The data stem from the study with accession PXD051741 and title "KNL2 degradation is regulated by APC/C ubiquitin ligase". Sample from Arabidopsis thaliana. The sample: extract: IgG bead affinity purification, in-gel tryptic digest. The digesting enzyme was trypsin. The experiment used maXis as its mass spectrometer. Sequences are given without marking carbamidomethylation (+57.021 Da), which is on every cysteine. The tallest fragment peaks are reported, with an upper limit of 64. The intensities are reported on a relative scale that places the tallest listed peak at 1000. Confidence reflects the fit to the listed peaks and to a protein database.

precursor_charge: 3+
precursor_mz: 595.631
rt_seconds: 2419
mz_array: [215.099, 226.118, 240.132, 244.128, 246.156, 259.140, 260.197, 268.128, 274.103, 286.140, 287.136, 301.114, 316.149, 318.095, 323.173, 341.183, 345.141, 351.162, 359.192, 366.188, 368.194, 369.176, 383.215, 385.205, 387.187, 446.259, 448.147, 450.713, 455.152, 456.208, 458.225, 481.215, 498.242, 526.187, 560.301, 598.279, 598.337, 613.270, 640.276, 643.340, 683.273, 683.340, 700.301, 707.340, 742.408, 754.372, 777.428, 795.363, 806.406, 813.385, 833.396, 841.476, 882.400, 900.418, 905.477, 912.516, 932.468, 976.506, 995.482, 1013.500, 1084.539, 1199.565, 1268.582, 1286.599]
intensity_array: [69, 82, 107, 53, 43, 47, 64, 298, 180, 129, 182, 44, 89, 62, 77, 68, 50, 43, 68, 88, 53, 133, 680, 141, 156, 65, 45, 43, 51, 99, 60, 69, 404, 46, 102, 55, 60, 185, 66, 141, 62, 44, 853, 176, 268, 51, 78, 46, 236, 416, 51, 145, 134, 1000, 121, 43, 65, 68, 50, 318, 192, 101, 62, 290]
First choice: VGSAAISDALSISDDHAR
Estimated confidence: 99%
PTMs: none
Formula: C73H121N23O29
Calculated monoisotopic mass: 1783.8701 Da
Intensity explained: 64%
Backbone bonds with an ion: 12 of 17
Peak identities: b3-H2O 226.118; b3 244.128; y2 246.156; internal-SDA 274.103; internal-GSAA 287.136; internal-ISD 316.149; internal-SDD 318.095; y3-NH3 366.188; b5-H2O 368.194; y3 383.215; internal-AISD 387.187; y8^2+ 450.713; internal-SDDH 455.152; y4-NH3 481.215; y4 498.242; y5 613.270; y6-NH3 683.273; b8-H2O 683.340; y6 700.301; b9-H2O 754.372; y7 813.385; y8-H2O 882.400; y8 900.418; y9-H2O 995.482; y9 1013.500; y10 1084.539; y11 1199.565; y12-H2O 1268.582; y12 1286.599